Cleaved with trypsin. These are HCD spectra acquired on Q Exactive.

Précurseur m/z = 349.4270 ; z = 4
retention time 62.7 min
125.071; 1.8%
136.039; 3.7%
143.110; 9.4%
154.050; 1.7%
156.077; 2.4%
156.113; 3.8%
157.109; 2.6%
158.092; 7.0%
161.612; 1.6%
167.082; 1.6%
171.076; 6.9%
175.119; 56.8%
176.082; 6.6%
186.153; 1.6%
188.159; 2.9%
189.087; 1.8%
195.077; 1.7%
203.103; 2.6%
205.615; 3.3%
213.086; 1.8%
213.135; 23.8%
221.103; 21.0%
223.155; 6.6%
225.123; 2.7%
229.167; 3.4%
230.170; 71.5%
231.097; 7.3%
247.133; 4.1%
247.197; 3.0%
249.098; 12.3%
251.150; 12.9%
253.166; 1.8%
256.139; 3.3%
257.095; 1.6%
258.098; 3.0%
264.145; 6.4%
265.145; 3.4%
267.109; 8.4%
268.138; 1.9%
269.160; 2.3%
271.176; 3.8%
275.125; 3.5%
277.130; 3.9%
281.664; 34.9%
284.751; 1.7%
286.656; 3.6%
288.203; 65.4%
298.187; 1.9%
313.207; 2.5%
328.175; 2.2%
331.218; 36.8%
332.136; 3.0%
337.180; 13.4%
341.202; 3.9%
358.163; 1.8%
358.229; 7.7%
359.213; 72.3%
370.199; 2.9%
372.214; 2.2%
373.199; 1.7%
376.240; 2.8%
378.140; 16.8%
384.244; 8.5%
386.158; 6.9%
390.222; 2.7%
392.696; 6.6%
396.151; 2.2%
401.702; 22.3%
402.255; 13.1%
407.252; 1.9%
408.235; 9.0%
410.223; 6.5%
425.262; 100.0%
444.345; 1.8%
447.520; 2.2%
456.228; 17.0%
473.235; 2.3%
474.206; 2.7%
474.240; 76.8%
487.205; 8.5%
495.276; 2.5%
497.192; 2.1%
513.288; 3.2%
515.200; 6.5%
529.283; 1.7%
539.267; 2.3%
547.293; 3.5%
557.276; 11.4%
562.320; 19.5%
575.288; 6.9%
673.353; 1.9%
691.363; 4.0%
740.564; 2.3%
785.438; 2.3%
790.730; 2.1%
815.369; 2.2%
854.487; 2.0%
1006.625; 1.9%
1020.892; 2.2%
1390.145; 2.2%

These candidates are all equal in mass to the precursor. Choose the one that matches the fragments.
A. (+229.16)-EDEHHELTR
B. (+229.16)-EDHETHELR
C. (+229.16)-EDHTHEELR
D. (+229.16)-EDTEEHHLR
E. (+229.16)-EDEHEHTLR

Candidate D: (+229.16)-EDTEEHHLR.

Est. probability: 0.99
Fragment ions: {"y1": 175.119, "y2": 288.203, "y3": 425.262, "y3++": 213.135, "y4": 562.320, "y4++": 281.664, "y5": 691.363, "b1": 359.213, "b2": 474.240, "b3": 575.288, "y1-H2O": 157.109, "y1-NH3": 158.092, "y2-NH3": 271.176, "y3-H2O": 407.252, "y3-NH3": 408.235, "y5-H2O": 673.353, "y5-H2O++": 337.180, "y6-H2O++": 401.702, "b2-H2O": 456.228, "b3-H2O": 557.276, "b5-H2O": 815.369, "a1": 331.218, "a3": 547.293, "int(TE-CO)": 203.103, "int(TE-H2O)": 213.086, "int(HL-CO)": 223.155, "int(TE)": 231.097, "int(EH-H2O)": 249.098, "int(HL)": 251.150, "int(EH)": 267.109, "int(HH)": 275.125, "int(EEH-H2O)": 378.140, "int(EEH)": 396.151, "whole tag": 230.170}